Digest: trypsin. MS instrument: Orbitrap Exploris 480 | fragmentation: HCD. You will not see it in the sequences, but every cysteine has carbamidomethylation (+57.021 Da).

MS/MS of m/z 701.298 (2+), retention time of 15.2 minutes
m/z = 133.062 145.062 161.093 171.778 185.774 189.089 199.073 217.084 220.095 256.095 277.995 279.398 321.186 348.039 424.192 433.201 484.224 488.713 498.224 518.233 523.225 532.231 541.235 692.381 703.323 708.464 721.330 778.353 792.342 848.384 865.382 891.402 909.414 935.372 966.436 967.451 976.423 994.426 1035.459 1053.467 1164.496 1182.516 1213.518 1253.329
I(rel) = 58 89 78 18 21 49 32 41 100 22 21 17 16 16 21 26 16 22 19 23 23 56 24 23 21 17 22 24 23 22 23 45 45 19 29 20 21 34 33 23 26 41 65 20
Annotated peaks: {"y3": 220.095, "int GS": 145.062, "a2": 161.093, "y14": 1213.518, "y2": 133.062, "b2": 189.089, "b10-H2O": 891.402, "b10": 909.414, "b13": 1182.516, "int SE": 217.084, "b12-H2O": 1035.459, "int SE-H2O": 199.073, "b11": 966.436, "b13-H2O": 1164.496, "b12": 1053.467, "b12-H2O²⁺": 518.233}
Best hit: TSPADHGGSVGSESGG
Confidence in the match: probable, 90%
Mods: none
Formula: C54H84N18O26
Explained intensity: 55%
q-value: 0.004
Neutral mass: 1400.581 Da
Order not fixed by the main ion series: T1-S2, P3-V10